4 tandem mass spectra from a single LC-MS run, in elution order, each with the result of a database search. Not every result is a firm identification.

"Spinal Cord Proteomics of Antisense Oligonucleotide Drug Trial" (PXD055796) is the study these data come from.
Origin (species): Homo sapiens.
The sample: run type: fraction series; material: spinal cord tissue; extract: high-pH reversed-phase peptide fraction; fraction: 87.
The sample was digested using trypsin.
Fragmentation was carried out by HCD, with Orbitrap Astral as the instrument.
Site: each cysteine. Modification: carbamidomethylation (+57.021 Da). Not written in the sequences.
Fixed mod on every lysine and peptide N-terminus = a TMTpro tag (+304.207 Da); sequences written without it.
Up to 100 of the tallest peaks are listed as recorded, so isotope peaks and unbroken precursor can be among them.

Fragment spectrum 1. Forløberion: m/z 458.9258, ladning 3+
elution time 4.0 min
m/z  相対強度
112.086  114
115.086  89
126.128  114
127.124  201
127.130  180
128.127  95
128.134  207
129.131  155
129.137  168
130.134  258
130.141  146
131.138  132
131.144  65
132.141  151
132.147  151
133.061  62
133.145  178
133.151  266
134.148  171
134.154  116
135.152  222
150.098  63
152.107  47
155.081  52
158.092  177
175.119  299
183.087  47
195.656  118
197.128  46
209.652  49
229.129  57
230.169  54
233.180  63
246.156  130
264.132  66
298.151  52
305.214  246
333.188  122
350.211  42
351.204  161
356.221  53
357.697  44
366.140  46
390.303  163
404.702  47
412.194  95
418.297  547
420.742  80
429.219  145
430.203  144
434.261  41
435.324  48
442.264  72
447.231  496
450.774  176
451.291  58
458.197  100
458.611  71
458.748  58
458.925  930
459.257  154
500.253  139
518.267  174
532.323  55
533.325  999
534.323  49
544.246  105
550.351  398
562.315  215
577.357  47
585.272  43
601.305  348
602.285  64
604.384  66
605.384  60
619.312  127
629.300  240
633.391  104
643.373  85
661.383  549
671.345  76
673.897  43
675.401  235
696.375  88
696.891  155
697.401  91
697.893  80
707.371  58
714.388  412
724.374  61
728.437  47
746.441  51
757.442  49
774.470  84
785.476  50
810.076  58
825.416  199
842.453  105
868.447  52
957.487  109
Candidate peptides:
1. LDQLT[-18.0106]ANSAR, probability 85%
Precursor mass error: -2.3 ppm | Organism: Homo sapiens | Order not shown by the fragments: none
What each peak is: 112.086 = imm(R-NH3), 126.128 = tag reporter, 127.124 = tag reporter, 127.130 = tag reporter, 128.127 = tag reporter, 128.134 = tag reporter, 129.131 = tag reporter, 129.137 = tag reporter, 130.134 = tag reporter, 130.141 = tag reporter, 131.138 = tag reporter, 131.144 = tag reporter, 132.141 = tag reporter, 132.147 = tag reporter, 133.145 = tag reporter, 133.151 = tag reporter, 134.148 = tag reporter, 134.154 = tag reporter, 135.152 = tag reporter, 155.081 = int(T[-18.0106]A), 158.092 = y1-NH3+, 175.119 = y1+, 197.128 = int(LT[-18.0106]), 229.129 = y2-NH3+, 246.156 = y2+, 305.214 = intact tag, 333.188 = y3+, 357.697 = y7++, 390.303 = a1+, 418.297 = b1+, 429.219 = y4-H2O+, 430.203 = y4-NH3+, 447.231 = y4+, 458.925 = precursor+++, 459.257 = precursor+++ iso1, 500.253 = y5-H2O+, 518.267 = y5+, 533.325 = b2+, 601.305 = y6+, 633.391 = a3+, 643.373 = b3-H2O+, 661.383 = b3+, 696.375 = y7-H2O+, 714.388 = y7+, 757.442 = b4-NH3+, 774.470 = b4+, 825.416 = y8-NH3+, 842.453 = y8+

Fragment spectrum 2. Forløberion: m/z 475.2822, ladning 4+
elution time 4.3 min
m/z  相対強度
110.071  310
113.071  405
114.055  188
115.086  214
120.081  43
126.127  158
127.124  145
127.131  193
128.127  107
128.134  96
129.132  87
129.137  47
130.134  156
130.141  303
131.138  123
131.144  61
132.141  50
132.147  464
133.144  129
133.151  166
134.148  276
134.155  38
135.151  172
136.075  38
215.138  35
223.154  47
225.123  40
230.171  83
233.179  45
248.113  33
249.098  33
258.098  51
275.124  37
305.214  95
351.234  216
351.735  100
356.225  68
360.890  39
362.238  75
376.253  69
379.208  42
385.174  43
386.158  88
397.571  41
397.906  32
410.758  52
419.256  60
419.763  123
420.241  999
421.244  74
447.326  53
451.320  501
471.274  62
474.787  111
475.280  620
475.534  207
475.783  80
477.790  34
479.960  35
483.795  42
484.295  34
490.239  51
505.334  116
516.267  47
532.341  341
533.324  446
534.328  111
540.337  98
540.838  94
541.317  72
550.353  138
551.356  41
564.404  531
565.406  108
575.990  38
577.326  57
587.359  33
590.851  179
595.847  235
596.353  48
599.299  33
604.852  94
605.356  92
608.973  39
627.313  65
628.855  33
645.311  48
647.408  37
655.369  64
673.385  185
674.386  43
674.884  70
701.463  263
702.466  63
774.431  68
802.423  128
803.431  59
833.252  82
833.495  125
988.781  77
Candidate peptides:
1. DLREIQ[+0.9840]HHLK, probability 65%
2. DLREIQHHLK as its M+1 isotope, probability 20%
Organism: Homo sapiens
What each peak is, taking the likeliest candidate: 110.071 = imm(H), 126.127 = tag reporter, 127.124 = tag reporter, 127.131 = tag reporter, 128.127 = tag reporter, 128.134 = tag reporter, 129.132 = tag reporter, 129.137 = tag reporter, 130.134 = tag reporter, 130.141 = tag reporter, 131.138 = tag reporter, 131.144 = tag reporter, 132.141 = tag reporter, 132.147 = tag reporter, 133.144 = tag reporter, 133.151 = tag reporter, 134.148 = tag reporter, 134.155 = tag reporter, 135.151 = tag reporter, 305.214 = intact tag, 351.234 = y3++, 351.735 = y3++ iso1, 360.890 = y6+++, 419.763 = y4++, 420.241 = b1+, 421.244 = b1+ iso1, 451.320 = y1+, 475.280 = precursor++++, 475.534 = precursor++++ iso1, 475.783 = precursor++++ iso2, 505.334 = a2+, 533.324 = b2+, 534.328 = b2+ iso1, 564.404 = y2+, 565.406 = y2+ iso1, 674.884 = y8-NH3++, 701.463 = y3+, 702.466 = y3+ iso1

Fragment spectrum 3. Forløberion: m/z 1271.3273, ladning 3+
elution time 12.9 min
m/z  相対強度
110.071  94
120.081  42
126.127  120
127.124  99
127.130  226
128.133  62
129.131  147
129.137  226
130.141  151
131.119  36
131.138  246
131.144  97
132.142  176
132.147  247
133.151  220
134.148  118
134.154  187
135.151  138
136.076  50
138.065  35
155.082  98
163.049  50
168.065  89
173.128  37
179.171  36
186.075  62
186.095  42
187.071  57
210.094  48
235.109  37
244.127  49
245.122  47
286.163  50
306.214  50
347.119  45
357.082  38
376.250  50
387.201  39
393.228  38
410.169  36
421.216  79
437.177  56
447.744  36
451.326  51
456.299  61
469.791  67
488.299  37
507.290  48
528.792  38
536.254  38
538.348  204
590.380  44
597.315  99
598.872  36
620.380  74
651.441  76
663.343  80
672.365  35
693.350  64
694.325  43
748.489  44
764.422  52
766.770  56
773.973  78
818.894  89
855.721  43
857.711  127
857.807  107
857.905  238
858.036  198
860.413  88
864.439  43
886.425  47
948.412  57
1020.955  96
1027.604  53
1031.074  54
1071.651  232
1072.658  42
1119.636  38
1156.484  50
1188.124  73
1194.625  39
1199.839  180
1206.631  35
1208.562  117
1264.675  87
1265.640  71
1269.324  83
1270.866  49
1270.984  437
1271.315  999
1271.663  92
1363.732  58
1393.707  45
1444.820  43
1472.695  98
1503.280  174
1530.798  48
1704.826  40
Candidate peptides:
1. AMLSGPGQFAENETNEVNFREIPSHVLSK as its M+2 isotope, probability 65%
2. AMLSGPGQFAENETN[+0.9840]EVNFREIPSHVLSK as its M+1 isotope, probability 15%
Organism: Homo sapiens
What each peak is, taking the likeliest candidate: 110.071 = imm(H), 120.081 = imm(F), 126.127 = tag reporter, 127.124 = tag reporter, 127.130 = tag reporter, 128.133 = tag reporter, 129.131 = tag reporter, 129.137 = tag reporter, 130.141 = tag reporter, 131.138 = tag reporter, 131.144 = tag reporter, 132.142 = tag reporter, 132.147 = tag reporter, 133.151 = tag reporter, 134.148 = tag reporter, 134.154 = tag reporter, 135.151 = tag reporter, 376.250 = b1+, 451.326 = y1+, 507.290 = b2+, 538.348 = y2+, 620.380 = b3+, 651.441 = y3+, 764.422 = b5+, 1071.651 = y7+, 1072.658 = y7+ iso1, 1264.675 = b10+, 1393.707 = b11+

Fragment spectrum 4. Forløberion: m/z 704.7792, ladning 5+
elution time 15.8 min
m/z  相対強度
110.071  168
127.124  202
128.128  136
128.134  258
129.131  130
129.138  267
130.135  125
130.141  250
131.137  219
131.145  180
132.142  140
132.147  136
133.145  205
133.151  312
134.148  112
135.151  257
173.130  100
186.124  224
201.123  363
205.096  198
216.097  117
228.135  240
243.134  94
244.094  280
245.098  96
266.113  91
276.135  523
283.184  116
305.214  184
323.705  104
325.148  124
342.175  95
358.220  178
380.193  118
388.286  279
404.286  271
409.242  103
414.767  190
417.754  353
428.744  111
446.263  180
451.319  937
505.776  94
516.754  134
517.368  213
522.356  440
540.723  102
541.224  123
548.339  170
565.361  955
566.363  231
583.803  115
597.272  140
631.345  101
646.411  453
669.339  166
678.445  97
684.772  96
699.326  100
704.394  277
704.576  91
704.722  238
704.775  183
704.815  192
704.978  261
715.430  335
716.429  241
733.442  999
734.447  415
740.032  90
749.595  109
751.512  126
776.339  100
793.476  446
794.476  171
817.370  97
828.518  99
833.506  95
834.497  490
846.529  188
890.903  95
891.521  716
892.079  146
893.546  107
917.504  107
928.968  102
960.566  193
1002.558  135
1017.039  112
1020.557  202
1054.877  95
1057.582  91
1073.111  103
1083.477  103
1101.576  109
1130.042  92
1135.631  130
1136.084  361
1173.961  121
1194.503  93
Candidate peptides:
1. VLESINVQMDENTLHEILNEVDLNK as its M+2 isotope, probability 80%
2. VLESINVQMDEN[+0.9840]TLHEILNEVDLNK as its M+1 isotope, probability 5%
Organism: Homo sapiens
What each peak is, taking the likeliest candidate: 110.071 = imm(H), 127.124 = tag reporter, 128.128 = tag reporter, 128.134 = tag reporter, 129.131 = tag reporter, 129.138 = tag reporter, 130.135 = tag reporter, 130.141 = tag reporter, 131.137 = tag reporter, 131.145 = tag reporter, 132.142 = tag reporter, 132.147 = tag reporter, 133.145 = tag reporter, 133.151 = tag reporter, 134.148 = tag reporter, 135.151 = tag reporter, 283.184 = y2++, 305.214 = intact tag, 342.175 = int(NVQ), 380.193 = int(LHE), 404.286 = b1+, 451.319 = y1+, 517.368 = b2+, 548.339 = y2-NH3+, 565.361 = y2+, 566.363 = y2+ iso1, 646.411 = b3+, 678.445 = y3+, 715.430 = b4-H2O+, 716.429 = b4-H2O+ iso1, 733.442 = b4+, 734.447 = b4+ iso1, 793.476 = y4+, 794.476 = y4+ iso1, 828.518 = b5-H2O+, 846.529 = b5+, 960.566 = b6+, 1135.631 = y7+